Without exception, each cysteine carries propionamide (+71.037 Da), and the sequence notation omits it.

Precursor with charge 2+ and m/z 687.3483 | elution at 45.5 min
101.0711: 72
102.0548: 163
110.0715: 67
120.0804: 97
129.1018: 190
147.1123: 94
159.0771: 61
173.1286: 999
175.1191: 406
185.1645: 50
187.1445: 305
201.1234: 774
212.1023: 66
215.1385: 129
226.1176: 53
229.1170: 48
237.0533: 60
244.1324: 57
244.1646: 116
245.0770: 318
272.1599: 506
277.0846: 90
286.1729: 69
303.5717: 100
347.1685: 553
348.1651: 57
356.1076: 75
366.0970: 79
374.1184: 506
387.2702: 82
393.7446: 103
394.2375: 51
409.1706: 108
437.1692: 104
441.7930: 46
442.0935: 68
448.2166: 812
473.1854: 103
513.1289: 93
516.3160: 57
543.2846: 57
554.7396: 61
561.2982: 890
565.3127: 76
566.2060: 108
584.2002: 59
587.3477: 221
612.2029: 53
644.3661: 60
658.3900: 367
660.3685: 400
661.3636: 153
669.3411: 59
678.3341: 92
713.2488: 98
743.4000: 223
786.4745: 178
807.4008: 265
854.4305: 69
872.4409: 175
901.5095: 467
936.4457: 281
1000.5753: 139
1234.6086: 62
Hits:
1. [Formyl]-SEEVDKAAEVIR [fair]
2. S[Formyl]EEVDKAAEVIR [speculative]
Same sequence; the site is what is uncertain.
Protein's organism: Bos taurus
Assignments under the best match: imm E 102.05, y1 175.12, b2 245.08, b3-18 356.11, b3 374.12, y3 387.27, y7^2 393.74, b4 473.19, y4 516.32, y10^2 565.31, y5 587.35, y6 658.39, prec-18^2 678.33, y7 786.47, y8 901.51, y9 1000.58

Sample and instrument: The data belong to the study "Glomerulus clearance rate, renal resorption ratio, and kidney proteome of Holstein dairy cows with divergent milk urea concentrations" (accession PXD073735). Sample origin: Bos taurus. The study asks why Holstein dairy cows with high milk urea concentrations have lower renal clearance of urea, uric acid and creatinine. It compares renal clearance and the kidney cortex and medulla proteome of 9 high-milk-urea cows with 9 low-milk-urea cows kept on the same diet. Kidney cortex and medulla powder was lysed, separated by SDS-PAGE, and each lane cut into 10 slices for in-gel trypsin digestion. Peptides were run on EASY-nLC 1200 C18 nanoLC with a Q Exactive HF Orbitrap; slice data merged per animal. Sample details: strain: German Holstein; material: kidney cortex and medulla; medium: total mixed ration, 15% crude protein. Protein cleavage by trypsin. The mass spectrometer was Q Exactive HF.